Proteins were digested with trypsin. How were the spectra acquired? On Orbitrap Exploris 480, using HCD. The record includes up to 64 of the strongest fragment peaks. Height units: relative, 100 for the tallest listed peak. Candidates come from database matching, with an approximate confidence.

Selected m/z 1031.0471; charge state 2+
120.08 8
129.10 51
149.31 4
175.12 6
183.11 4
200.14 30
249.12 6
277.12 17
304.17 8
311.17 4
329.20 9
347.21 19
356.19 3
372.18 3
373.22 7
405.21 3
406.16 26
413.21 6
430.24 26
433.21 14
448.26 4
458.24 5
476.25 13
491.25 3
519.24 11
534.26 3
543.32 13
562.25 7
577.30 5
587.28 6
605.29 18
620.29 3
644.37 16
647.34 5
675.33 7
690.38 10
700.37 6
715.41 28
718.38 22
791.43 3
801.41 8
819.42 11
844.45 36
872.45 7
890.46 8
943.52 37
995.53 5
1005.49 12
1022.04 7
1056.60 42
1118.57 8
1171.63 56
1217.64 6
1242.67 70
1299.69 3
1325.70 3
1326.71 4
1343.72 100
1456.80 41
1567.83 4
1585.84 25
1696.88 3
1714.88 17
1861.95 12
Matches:
1. AKFEELTADLVEATLGPTR: very high
Formula: C91H149N23O31
Error: +0.3 ppm
Bonds covered: 17 of 18
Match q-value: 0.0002
Neutral mass: 2060.080 Da
Ion assignments: {"immonium F": 120.08, "y1+": 175.12, "b2-NH3+": 183.11, "b2+": 200.14, "int(FE-CO)": 249.12, "int(FE)": 277.12, "b3-H2O+": 329.20, "b3+": 347.21, "y3-NH3+": 356.19, "int(EEL)": 372.18, "y3+": 373.22, "int(KFE)": 405.21, "int(FEE)": 406.16, "y4-NH3+": 413.21, "y4+": 430.24, "a4+": 448.26, "b4-H2O+": 458.24, "b4+": 476.25, "int(FEEL)": 519.24, "int(KFEE)": 534.26, "y5+": 543.32, "a5+": 577.30, "b5-H2O+": 587.28, "b5+": 605.29, "y6+": 644.37, "a6+": 690.38, "b6-H2O+": 700.37, "y7+": 715.41, "b6+": 718.38, "a7+": 791.43, "b7-H2O+": 801.41, "b7+": 819.42, "y8+": 844.45, "b8-H2O+": 872.45, "b8+": 890.46, "y9+": 943.52, "y18++": 995.53, "b9+": 1005.49, "p-H2O++": 1022.04, "y10+": 1056.60, "b10+": 1118.57, "y11+": 1171.63, "b11+": 1217.64, "y12+": 1242.67, "y13-H2O+": 1325.70, "y13-H2O+ iso1": 1326.71, "y13+": 1343.72, "y14+": 1456.80, "y15-H2O+": 1567.83, "y15+": 1585.84, "y16-H2O+": 1696.88, "y16+": 1714.88, "y17+": 1861.95}